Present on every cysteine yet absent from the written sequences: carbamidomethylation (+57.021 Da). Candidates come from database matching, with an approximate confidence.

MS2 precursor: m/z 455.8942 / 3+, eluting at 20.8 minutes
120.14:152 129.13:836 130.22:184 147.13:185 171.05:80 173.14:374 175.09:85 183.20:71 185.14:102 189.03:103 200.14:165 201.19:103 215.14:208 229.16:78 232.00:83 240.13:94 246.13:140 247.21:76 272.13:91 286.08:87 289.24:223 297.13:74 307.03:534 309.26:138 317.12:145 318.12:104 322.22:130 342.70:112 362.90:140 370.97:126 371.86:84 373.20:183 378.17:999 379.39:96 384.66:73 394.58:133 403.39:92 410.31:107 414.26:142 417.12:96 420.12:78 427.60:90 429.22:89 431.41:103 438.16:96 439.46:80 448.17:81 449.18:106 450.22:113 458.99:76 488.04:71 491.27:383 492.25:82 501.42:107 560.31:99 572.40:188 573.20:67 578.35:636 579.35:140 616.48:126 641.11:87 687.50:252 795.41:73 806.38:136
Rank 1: AKGSLDDTSIACK
Probability: 99%
Mods: only the fixed ones | Elemental formula: C55H96N16O22S | Calculated monoisotopic mass: 1364.6606 Da | Explained intensity: 46% | Backbone bonds with an ion: 7 of 12 | Observed mass: 1364.661 Da | Residues whose order the peaks leave open: A1-K2, G3-D6, D7-T8
Peak annotations: y_1 = 147.13; y_2 = 307.03; y_3 = 378.17; y_4 = 491.27; y_4^2 = 246.13; y_5 = 578.35; b_2 = 200.14; b_6 = 572.40; b_9^2 = 438.16; y_5-H2O = 560.31; b_2-NH3 = 183.20; b_3-NH3 = 240.13; y_1-H2O or b_3^2 = 129.13; parent-H2O^3 = 450.22; y_4 iso1 = 492.25; b_6 iso1 = 573.20; y_5 iso1 = 579.35

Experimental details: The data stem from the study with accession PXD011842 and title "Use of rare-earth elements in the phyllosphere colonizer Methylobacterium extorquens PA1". Sample from Methylorubrum extorquens PA1. Conditions of this sample: strain: PA1; material: bacterial cells. The proteins were cleaved with trypsin. Which instrument and fragmentation? Orbitrap Fusion and HCD. Expect fragment mass errors of up to 0.5 m/z.